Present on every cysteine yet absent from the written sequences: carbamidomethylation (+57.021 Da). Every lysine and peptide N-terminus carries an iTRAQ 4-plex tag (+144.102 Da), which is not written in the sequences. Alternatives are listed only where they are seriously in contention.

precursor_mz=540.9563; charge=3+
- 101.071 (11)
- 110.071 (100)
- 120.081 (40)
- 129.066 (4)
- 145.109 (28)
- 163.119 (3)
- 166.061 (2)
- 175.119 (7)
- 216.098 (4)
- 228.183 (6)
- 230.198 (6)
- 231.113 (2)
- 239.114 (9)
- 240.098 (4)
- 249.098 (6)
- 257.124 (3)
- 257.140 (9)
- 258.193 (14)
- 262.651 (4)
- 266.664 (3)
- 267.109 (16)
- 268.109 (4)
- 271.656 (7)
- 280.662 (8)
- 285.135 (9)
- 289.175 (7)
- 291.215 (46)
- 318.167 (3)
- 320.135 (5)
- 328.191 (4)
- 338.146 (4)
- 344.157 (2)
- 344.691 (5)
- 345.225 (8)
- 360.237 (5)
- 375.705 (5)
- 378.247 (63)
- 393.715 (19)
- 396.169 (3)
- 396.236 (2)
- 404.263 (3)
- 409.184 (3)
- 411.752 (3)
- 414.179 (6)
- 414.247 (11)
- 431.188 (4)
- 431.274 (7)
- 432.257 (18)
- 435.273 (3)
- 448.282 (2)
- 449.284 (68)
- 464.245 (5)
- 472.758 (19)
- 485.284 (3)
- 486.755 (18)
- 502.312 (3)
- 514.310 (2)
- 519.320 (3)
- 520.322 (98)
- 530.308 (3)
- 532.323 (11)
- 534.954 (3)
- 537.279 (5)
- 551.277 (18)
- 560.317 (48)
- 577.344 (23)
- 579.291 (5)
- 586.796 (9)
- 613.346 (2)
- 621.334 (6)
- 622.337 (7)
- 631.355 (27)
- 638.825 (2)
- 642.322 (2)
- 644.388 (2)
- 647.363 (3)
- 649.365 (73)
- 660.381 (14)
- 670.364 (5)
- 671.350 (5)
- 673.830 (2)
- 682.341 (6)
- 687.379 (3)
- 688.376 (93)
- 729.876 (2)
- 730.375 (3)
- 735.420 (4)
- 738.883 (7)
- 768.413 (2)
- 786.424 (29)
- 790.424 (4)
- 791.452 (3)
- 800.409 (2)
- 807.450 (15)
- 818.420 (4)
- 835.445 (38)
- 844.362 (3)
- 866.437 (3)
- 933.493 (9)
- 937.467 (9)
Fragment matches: y1 at 291.215, y2 at 378.247, y3 at 449.284, y4 at 520.322, y5 at 649.365, y6 at 786.424, y6 2+ at 393.715, y7 at 933.493, y10 2+ at 638.825, y11 2+ at 682.341, b1 at 258.193, b2 at 345.225, b3 at 432.257, b4 at 560.317, b5 at 688.376, b6 at 835.445, b7 2+ at 486.755, b8 2+ at 551.277, b9 2+ at 586.796, y2-H2O at 360.237, y3-H2O at 431.274, y4-H2O at 502.312, y5-H2O at 631.355, y6-H2O at 768.413, y11-NH3 2+ at 673.830, b3-H2O at 414.247, b5-H2O at 670.364, b5-NH3 at 671.350, b6-NH3 at 818.420, a1 at 230.198, a3 at 404.263, a4 at 532.323, a5 at 660.381, a6 at 807.450, precursor-H2O 3+ at 534.954, SQ internal at 216.098, HE-CO internal at 239.114, HE-H2O internal at 249.098, QQ internal at 257.124, FH-CO internal at 257.140, HE internal at 267.109, FH internal at 285.135, HEA-H2O internal at 320.135, HEA internal at 338.146, SQQ internal at 344.157, FHE-H2O internal at 396.169, HEAA internal at 409.184, FHE internal at 414.179, SSQQ internal at 431.188, imm(Q) at 101.071, imm(H) at 110.071, imm(F) at 120.081, intact tag at 145.109
Assignment: LSSQQFHEAASK
Estimated probability: 0.99
Theoretical neutral mass: 1619.8511 Da
Error: -2.5 ppm
Bonds covered: 11 of 11
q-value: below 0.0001
Organism: Mus musculus

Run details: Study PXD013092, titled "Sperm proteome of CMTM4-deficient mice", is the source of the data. The analysed material came from Mus musculus. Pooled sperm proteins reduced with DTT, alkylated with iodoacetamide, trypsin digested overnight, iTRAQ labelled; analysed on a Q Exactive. Peptides were produced with trypsin as the protease. Measurements were performed with Q Exactive as the instrument.